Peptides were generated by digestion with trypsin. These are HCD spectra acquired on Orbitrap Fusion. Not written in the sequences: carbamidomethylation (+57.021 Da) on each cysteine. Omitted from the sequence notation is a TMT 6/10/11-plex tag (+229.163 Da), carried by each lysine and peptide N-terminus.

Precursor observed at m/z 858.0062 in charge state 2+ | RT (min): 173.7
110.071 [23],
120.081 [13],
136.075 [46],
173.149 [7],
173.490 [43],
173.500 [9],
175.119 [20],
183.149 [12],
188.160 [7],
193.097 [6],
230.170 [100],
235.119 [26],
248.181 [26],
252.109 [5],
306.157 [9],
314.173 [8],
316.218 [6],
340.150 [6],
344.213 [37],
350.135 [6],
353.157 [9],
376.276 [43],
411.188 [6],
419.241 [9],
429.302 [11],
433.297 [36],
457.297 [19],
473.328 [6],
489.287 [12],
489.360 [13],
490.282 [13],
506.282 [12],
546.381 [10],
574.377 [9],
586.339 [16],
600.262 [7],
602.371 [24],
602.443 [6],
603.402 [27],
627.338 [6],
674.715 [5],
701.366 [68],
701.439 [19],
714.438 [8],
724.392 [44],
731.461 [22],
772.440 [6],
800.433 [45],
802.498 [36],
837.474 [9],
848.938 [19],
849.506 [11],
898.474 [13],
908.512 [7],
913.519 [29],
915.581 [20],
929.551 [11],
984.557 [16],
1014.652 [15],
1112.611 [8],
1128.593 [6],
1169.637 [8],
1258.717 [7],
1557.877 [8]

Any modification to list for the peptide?
No, there is none to report.

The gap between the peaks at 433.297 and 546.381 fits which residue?
The spacing of 113.084 matches leucine or isoleucine (L/I), whose residue mass is 113.084.

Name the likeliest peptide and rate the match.
NIEDVIAQGIGK, high

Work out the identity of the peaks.
230.170: tag ion | 316.218: a1+ | 344.213: b1+ | 376.276: y1+ | 429.302: a2+ | 433.297: y2+ | 457.297: b2+ | 546.381: y3+ | 586.339: b3+ | 603.402: y4+ | 701.366: b4+ | 714.438: y5-NH3+ | 731.461: y5+ | 772.440: a5+ | 800.433: b5+ | 802.498: y6+ | 913.519: b6+ | 915.581: y7+ | 984.557: b7+ | 1014.652: y8+ | 1112.611: b8+ | 1169.637: b9+ | 1258.717: y10+